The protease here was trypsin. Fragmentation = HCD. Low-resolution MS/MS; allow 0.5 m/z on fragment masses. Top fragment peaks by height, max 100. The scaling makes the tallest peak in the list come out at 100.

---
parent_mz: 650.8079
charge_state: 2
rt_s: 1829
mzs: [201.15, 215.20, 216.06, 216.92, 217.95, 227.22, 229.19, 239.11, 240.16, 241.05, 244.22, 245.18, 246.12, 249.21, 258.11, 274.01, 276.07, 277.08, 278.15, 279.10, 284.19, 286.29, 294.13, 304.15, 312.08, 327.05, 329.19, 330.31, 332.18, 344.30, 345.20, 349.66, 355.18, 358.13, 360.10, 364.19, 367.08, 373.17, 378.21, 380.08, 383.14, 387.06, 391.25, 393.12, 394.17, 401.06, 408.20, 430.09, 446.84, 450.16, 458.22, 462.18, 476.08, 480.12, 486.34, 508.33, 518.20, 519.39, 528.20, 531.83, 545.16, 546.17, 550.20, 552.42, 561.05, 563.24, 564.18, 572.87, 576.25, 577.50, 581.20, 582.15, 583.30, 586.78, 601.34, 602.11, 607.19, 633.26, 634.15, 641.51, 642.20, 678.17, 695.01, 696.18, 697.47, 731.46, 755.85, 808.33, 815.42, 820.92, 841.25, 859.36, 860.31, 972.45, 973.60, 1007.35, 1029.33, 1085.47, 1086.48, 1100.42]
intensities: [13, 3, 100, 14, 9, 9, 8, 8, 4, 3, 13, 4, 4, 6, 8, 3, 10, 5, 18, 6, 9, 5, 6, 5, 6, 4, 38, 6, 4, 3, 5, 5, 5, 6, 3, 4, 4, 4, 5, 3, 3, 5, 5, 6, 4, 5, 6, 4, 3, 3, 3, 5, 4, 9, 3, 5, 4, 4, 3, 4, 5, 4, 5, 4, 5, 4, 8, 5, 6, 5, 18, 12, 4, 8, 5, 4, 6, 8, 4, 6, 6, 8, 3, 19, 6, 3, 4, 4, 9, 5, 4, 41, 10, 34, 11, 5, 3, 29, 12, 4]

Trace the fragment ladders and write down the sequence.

Precursor neutral mass is 1299.601 Da (m/z 650.8079, charge state 2+).

In the y series, reading runs from the C-terminus and begins at water plus a proton (19.018):
y2 278.15: +259.13 = a gap (could be C(+57.02) + V, or K/Q + M, in either order)
y3 393.12: +114.97 = D
y4 480.12: +87.00 = S
y5 581.20: +101.08 = T
y6 696.18: +114.98 = D
y7 859.36: +163.18 = Y
y8 972.45: +113.09 = L/I
y9 1085.47: +113.02 = L/I
What remains between the final y ion and the whole peptide (MH+)? 215.14 = a gap (could be K/Q + S, or N + T, in either order)

b series from the N-terminal end, starting value H+ (1.007):
b2 216.06: +215.05 = a gap (could be K/Q + S, or N + T, in either order)
b3 329.19: +113.13 = L/I

Partial sequence: (215.05 Da)LLYDTSD(259.13 Da). Each L may be isoleucine.

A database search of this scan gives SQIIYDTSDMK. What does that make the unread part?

SQ accounts for the 215.05 gap (calc. 215.091).
MK accounts for the 259.13 gap (calc. 259.135).
The peptide's calculated mass is 1299.602 Da.

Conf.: 99%
What each peak is:
216.06  b2
859.36  y7
329.19  b3
972.45  y8
1085.47  y9
696.18  y6
278.15  y2
581.20  y5
1086.48  y9 isotope
973.60  y8 isotope
860.31  y7 isotope
480.12  y4
564.18  y5-17
678.17  y6-18
393.12  y3
312.08  b3-17
462.18  y4-18
563.24  y5-18